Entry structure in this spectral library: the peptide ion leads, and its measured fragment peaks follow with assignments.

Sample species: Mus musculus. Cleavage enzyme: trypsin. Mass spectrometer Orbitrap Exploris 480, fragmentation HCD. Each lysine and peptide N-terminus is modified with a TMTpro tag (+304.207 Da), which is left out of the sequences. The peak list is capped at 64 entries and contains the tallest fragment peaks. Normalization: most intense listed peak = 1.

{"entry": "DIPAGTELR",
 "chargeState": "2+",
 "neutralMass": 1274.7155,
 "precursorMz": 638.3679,
 "peak_list": [[120.082,0.079],[136.077,0.059],[158.094,0.200,"y1-NH3"],[169.099,0.042,"int(PA)"],[173.130,0.105],[175.120,0.601,"y1"],[227.105,0.052],[230.172,0.120],[233.182,0.093],[245.126,0.048],[251.206,0.049],[262.153,0.057],[271.179,0.052,"y2-NH3"],[288.206,0.421,"y2"],[305.216,0.138,"whole tag"],[327.169,0.051,"int(PAGT)"],[361.223,0.051],[366.090,0.050],[388.292,0.054],[392.249,0.349,"a1"],[410.206,0.049],[420.245,0.414,"b1"],[438.203,0.056],[451.324,0.173],[456.214,0.068,"int(PAGTE)"],[460.293,0.068],[463.324,0.196],[473.309,0.078],[491.319,0.637],[505.337,0.046,"a2"],[508.244,0.047],[533.330,0.299,"b2"],[548.378,0.044],[569.296,0.053,"int(PAGTEL)"],[574.289,0.089],[575.320,0.340,"y5"],[605.829,0.070],[610.395,0.329],[620.326,0.047],[652.400,0.050],[683.379,0.042],[701.422,0.098,"b4"],[726.386,0.137,"y7-NH3"],[743.411,0.375,"y7"],[758.445,0.070,"b5"],[783.442,0.048],[812.469,0.053],[838.484,0.058,"y8-H2O"],[856.496,1.000,"y8"],[859.492,0.084,"b6"],[971.526,0.070],[988.536,0.147,"b7"],[1025.534,0.047],[1043.563,0.050],[1049.517,0.042],[1097.570,0.130],[1098.571,0.149],[1103.588,0.053],[1113.598,0.198],[1114.597,0.763],[1115.597,0.996],[1119.608,0.303],[1120.615,0.361],[1144.603,0.076]]}
ID confidence: confident, 99%

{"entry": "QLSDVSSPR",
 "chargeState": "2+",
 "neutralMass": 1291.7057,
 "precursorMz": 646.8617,
 "peak_list": [[158.094,0.049,"y1-NH3"],[175.120,0.217,"y1"],[185.093,0.049],[212.141,0.040],[230.172,0.071],[232.178,0.049],[233.182,0.068],[255.147,0.259,"y2-NH3"],[272.174,0.184,"y2"],[287.137,0.032],[305.216,0.080,"whole tag"],[324.168,0.036],[329.184,0.040],[342.179,0.061,"y3-NH3"],[359.206,0.048,"y3"],[432.922,0.032],[433.276,0.135,"b1"],[446.238,0.035,"y4"],[451.323,0.085],[483.062,0.033],[513.071,0.043],[519.231,0.033],[545.308,0.791,"y5"],[546.361,0.076,"b2"],[568.848,0.195],[569.138,0.069],[586.822,0.033],[586.857,0.222],[587.146,1.000],[597.336,0.032],[629.310,0.068],[630.296,0.032],[633.392,0.055,"b3"],[637.857,0.051,"p-H2O²⁺"],[729.360,0.047,"y7-H2O"],[747.366,0.087,"y7"],[748.421,0.387,"b4"],[847.490,0.074,"b5"],[860.452,0.093,"y8"],[916.514,0.051,"b6-H2O"],[934.524,0.050,"b6"],[1003.546,0.039,"b7-H2O"],[1021.553,0.062,"b7"],[1060.546,0.036],[1061.553,0.049],[1063.555,0.072],[1102.569,0.042],[1113.556,0.037],[1114.557,0.087],[1115.563,0.088],[1118.570,0.055],[1119.582,0.055],[1120.581,0.063],[1130.581,0.182],[1131.580,0.563],[1132.582,0.695],[1135.596,0.332],[1136.599,0.397],[1137.602,0.514],[1138.525,0.046],[1138.603,0.594],[1159.575,0.045],[1161.581,0.041],[1162.585,0.065]]}
ID confidence: probable, 90%

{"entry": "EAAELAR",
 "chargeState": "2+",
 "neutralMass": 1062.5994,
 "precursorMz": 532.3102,
 "peak_list": [[120.081,0.065],[121.412,0.033],[136.076,0.039],[158.093,0.082,"y1-NH3"],[175.120,0.540,"y1"],[218.975,0.095],[221.008,0.037],[229.131,0.117,"y2-NH3"],[230.172,0.095],[233.181,0.044],[236.985,0.045],[246.157,0.073,"y2"],[255.147,0.127],[272.126,0.057,"int(AAE)"],[272.173,0.052],[280.140,0.037],[294.957,0.369],[296.953,0.042],[305.215,0.094,"whole tag"],[359.242,0.194,"y3"],[372.918,0.038],[374.943,0.115],[376.903,0.941],[376.939,0.033],[388.289,0.038],[389.382,0.040],[390.270,0.047],[434.259,0.099,"b1"],[436.858,0.113],[437.023,0.064],[451.322,0.053],[452.884,0.395],[454.879,1.000],[456.248,0.036],[472.891,0.129],[496.810,0.077],[505.297,0.100,"b2"],[508.346,0.041],[514.301,0.049],[514.837,0.057],[514.859,0.152],[559.322,0.061,"y5"],[567.168,0.033],[576.334,0.159,"b3"],[630.358,0.187,"y6"],[677.381,0.052,"a4"],[705.378,0.407,"b4"],[757.829,0.035],[790.466,0.040,"a5"],[816.422,0.038],[818.462,0.116,"b5"],[831.438,0.049],[834.448,0.067],[885.451,0.111],[888.457,0.042],[889.464,0.085],[901.477,0.199],[902.475,0.479],[903.474,0.512],[906.486,0.439],[907.487,0.605],[908.493,0.729],[926.409,0.039],[931.474,0.048]]}
ID confidence: probable, 95%